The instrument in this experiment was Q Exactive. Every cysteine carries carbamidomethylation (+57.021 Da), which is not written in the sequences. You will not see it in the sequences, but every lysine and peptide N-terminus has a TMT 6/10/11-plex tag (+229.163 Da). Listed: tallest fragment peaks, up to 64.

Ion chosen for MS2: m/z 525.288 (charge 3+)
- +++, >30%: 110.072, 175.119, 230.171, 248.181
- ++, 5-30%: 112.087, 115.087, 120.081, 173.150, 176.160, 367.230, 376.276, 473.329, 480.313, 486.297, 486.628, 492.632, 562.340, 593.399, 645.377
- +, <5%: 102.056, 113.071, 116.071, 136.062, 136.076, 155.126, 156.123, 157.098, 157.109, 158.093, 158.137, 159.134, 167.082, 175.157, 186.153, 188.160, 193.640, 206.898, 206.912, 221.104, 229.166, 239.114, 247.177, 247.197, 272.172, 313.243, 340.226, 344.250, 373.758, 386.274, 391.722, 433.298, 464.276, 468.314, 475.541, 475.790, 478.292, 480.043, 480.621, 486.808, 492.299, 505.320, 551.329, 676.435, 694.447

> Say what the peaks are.
376.276 (y1 +K), 505.320 (y2 +E), 562.340 (y3 +G), 367.230 (b1 +H), 480.313 (b2 +I), 593.399 (b3 +L), 694.447 (b4 +T), 645.377 (y4-H3PO4), 391.722 (y5-H3PO4 2+), 676.435 (b4-H2O), 492.632 (p-H3PO4 3+), 102.056 (immonium E), 110.072 (immonium H), 230.171 (cleaved tag)

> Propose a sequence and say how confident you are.
HILTHT[Phospho]GEK
Probability: 98%

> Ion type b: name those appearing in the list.
b1, b2, b3 and b4.

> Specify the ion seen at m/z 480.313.
You are looking at b2 at m/z 480.313, which corresponds to the first 2 residues (HI), charge 1+.